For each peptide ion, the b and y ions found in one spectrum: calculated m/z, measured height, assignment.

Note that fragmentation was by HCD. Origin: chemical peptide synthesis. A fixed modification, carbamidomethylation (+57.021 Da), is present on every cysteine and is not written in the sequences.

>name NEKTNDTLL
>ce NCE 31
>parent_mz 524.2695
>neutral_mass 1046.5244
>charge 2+
MZ|Abund|Annotation
916.437|300|b8
803.353|1000|b7
702.305|450|b6
587.278|80|b5
575.304|170|y5
473.235|160|b4
458.722|90|b8++
402.180|360|b7++
372.188|110|b3
351.656|150|b6++
245.186|440|y2
244.093|190|b2
132.102|860|y1

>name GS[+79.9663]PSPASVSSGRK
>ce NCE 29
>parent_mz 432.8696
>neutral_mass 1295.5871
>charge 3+
MZ|Abund|Annotation
888.490|50|y9
791.437|50|y8
720.400|130|y7
633.368|110|y6
536.791|70|y11++
534.299|1000|y5
488.265|160|y10++
447.267|280|y4
444.749|240|y9++
396.222|30|y8++
360.704|30|y7++
360.235|70|y3
317.188|50|y6++
267.653|200|y5++
225.027|40|b2
224.137|60|y4++
147.113|30|y1

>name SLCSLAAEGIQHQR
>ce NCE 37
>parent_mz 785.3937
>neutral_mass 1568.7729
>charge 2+
MZ|Abund|Annotation
1369.664|120|y12
1209.633|350|y11
1122.601|240|y10
1009.517|1000|y9
938.480|780|y8
867.443|430|y7
832.387|10|b8
738.401|670|y6
703.344|10|b7
685.336|20|y12++
681.379|70|y5
632.307|10|b6
605.320|10|y11++
568.295|210|y4
561.804|20|y10++
561.270|20|b5
505.262|30|y9++
469.744|20|y8++
448.186|60|b4
440.236|240|y3
434.225|20|y7++
361.154|360|b3
303.178|160|y2
201.123|400|b2
175.119|160|y1

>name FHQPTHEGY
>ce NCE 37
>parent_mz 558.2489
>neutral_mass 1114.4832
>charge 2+
MZ|Abund|Annotation
831.363|10|y7
748.353|20|b6
703.305|220|y6
611.294|40|b5
606.252|90|y5
505.204|210|y4
484.715|70|y8++
439.201|30|b7++
413.193|310|b3
374.680|50|b6++
285.135|1000|b2
182.081|130|y1

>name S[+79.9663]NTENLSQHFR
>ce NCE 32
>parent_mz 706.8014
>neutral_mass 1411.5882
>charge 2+
MZ|Abund|Annotation
1131.554|110|y9
1030.506|450|y8
901.464|860|y7
787.421|410|y6
674.337|1000|y5
587.305|270|y4
566.281|180|y9++
515.757|50|y8++
459.246|400|y3
383.096|70|b3
322.187|350|y2
282.049|40|b2
175.119|290|y1

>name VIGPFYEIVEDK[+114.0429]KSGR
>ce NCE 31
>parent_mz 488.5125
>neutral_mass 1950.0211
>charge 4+
MZ|Abund|Annotation
1274.670|10|y10
1145.627|20|y9
1032.543|80|y8
933.475|200|y7
919.492|20|b8
869.942|60|y14++
841.431|30|y13++
806.408|130|b7
804.432|140|y6
792.904|330|y12++
719.370|460|y11++
689.405|90|y5
677.366|90|b6
637.839|480|y10++
580.297|110|y14+++
573.317|680|y9++
561.290|210|y13+++
516.775|1000|y8++
514.302|170|b5
467.241|380|y7++
447.267|80|y4
402.720|120|y6++
382.547|20|y9+++
367.234|20|b4
345.206|170|y5++
344.853|20|y8+++
319.172|130|y3
270.181|20|b3
232.140|30|y2
213.160|150|b2
175.119|20|y1

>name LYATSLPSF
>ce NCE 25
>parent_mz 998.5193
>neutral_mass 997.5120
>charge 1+
MZ|Abund|Annotation
833.440|20|b8
746.408|10|b7
722.372|40|y7
651.335|40|y6
649.356|580|b6
550.287|20|y5
536.271|340|b5
463.255|240|y4
449.239|100|b4
350.171|1000|y3
348.192|90|b3
277.155|70|b2
253.118|40|y2

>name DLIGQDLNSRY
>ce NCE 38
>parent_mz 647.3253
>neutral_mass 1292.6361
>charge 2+
MZ|Abund|Annotation
1065.532|160|y9
952.448|1000|y8
895.427|120|y7
767.368|260|y6
652.341|340|y5
539.257|130|y4
425.214|90|y3
342.202|30|b3
338.182|30|y2
229.118|430|b2
182.081|20|y1

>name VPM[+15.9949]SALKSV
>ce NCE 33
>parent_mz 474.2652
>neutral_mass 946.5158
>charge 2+
MZ|Abund|Annotation
848.455|80|y8
830.444|10|b8
751.402|150|y7
743.412|30|b7
615.317|60|b6
604.366|170|y6
517.334|30|y5
502.233|50|b5
446.297|40|y4
431.196|10|b4
424.731|1000|y8++
415.726|120|b8++
376.205|10|y7++
344.164|10|b3
333.213|110|y3
205.118|340|y2
197.128|70|b2
118.086|80|y1

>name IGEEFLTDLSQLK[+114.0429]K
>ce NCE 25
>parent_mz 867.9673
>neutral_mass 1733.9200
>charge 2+
MZ|Abund|Annotation
1621.843|20|y13
1588.822|70|b13
1435.779|70|y11
1346.684|40|b12
1306.737|300|y10
1233.600|50|b11
1159.668|570|y9
1105.541|40|b10
1046.584|1000|y8
1018.509|100|b9
945.536|470|y7
905.425|190|b8
830.509|280|y6
811.425|340|y13++
794.914|40|b13++
790.398|80|b7
782.914|120|y12++
717.425|440|y5
689.350|280|b6
653.872|40|y10++
630.393|130|y4
580.338|20|y9++
576.266|400|b5
502.335|160|y3
429.198|280|b4
389.251|260|y2
300.155|140|b3
171.113|70|b2
147.113|190|y1

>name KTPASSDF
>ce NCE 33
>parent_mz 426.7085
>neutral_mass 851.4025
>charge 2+
MZ|Abund|Annotation
687.331|260|b7
623.267|40|y6
572.304|30|b6
485.272|30|b5
398.240|80|b4
368.145|30|y3
281.113|230|y2
230.150|120|b2
166.086|1000|y1

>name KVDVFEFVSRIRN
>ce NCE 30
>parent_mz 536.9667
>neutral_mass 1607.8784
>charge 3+
MZ|Abund|Annotation
740.899|760|y12++
718.377|20|b6
691.365|1000|y11++
633.851|210|y10++
584.317|130|y9++
526.277|20|b9++
510.783|30|y8++
446.262|70|y7++
343.198|30|b3
228.171|40|b2

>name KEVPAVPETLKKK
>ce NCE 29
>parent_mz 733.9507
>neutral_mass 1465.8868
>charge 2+
MZ|Abund|Annotation
1338.799|60|y12
1209.757|130|y11
1192.694|70|b11
1110.688|1000|y10
1064.599|90|b10
942.598|40|y8
843.530|400|y7
669.903|110|y12++
660.898|220|b12++
624.372|230|b6
617.434|40|y5
605.382|210|y11++
596.850|60|b11++
555.848|190|y10++
525.303|40|b5
454.266|120|b4
403.303|30|y3
357.213|640|b3
275.208|90|y2
258.145|60|b2
147.113|120|y1